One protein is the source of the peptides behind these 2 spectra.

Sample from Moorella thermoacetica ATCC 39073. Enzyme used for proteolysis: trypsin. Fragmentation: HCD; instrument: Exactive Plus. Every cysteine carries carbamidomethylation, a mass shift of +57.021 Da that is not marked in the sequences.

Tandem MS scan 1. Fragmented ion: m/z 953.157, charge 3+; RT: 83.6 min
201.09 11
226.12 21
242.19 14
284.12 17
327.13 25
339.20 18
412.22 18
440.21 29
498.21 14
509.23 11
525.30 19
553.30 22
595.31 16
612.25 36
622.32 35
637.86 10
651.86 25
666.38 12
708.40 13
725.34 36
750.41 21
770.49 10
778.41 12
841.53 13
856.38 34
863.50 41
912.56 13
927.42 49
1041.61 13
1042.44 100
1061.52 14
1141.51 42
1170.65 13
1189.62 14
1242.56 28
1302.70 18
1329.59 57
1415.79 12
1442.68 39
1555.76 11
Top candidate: LKPADPQIPDNIILSTVDAMLNYCR (confident, 99%)
Peak assignments:
201.09 11 ?
226.12 21 internal PQ
242.19 14 b2
284.12 17 internal PAD
327.13 25 internal PDN
339.20 18 internal PQI
412.22 18 internal KPAD
440.21 29 internal IPDN
498.21 14 y3
509.23 11 internal PADPQ
525.30 19 b5
553.30 22 internal PDNII
595.31 16 b11(2+)
612.25 36 y4
622.32 35 internal PADPQI
637.86 10 ?
651.86 25 b12(2+)
666.38 12 internal PDNIIL
708.40 13 b13(2+)
725.34 36 y5
750.41 21 b7
770.49 10 ?
778.41 12 ?
841.53 13 ?
856.38 34 y6
863.50 41 b8
912.56 13 ?
927.42 49 y7
1041.61 13 ?
1042.44 100 y8
1061.52 14 ?
1141.51 42 y9
1170.65 13 ?
1189.62 14 b11
1242.56 28 y10
1302.70 18 b12
1329.59 57 y11
1415.79 12 b13
1442.68 39 y12
1555.76 11 y13

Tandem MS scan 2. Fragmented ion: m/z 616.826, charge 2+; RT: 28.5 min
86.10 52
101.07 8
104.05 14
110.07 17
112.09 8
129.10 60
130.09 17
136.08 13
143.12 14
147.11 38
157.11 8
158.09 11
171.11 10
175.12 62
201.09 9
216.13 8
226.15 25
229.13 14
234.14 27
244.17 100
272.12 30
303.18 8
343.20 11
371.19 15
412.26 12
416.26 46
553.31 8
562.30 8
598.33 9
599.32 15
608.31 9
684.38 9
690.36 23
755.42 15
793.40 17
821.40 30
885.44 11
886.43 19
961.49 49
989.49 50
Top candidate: RLYEQMPAPK (confident, 99%)
Peak assignments:
86.10 52 L/I immonium
101.07 8 Q immonium
104.05 14 M immonium
110.07 17 ?
112.09 8 R-NH3 immonium
129.10 60 y1-H2O
130.09 17 y1-NH3
136.08 13 Y immonium
143.12 14 ?
147.11 38 y1
157.11 8 ?
158.09 11 ?
171.11 10 ?
175.12 62 ?
201.09 9 ?
216.13 8 ?
226.15 25 y2-H2O
229.13 14 ?
234.14 27 ?
244.17 100 y2
272.12 30 ?
303.18 8 ?
343.20 11 ?
371.19 15 ?
412.26 12 y4
416.26 46 ?
553.31 8 ?
562.30 8 b4
598.33 9 ?
599.32 15 ?
608.31 9 prec-NH3(2+)
684.38 9 ?
690.36 23 b5
755.42 15 ?
793.40 17 a6
821.40 30 b6
885.44 11 ?
886.43 19 ?
961.49 49 a8
989.49 50 b8

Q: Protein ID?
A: NADH-quinone oxidoreductase subunit B (nuoB, Q2RJU6).

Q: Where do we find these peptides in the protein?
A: LKPADPQIPDNIILSTVDAMLNYCR (6-30), RLYEQMPAPK (92-101).

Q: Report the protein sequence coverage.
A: 21% of the sequence (35 out of 166 residues).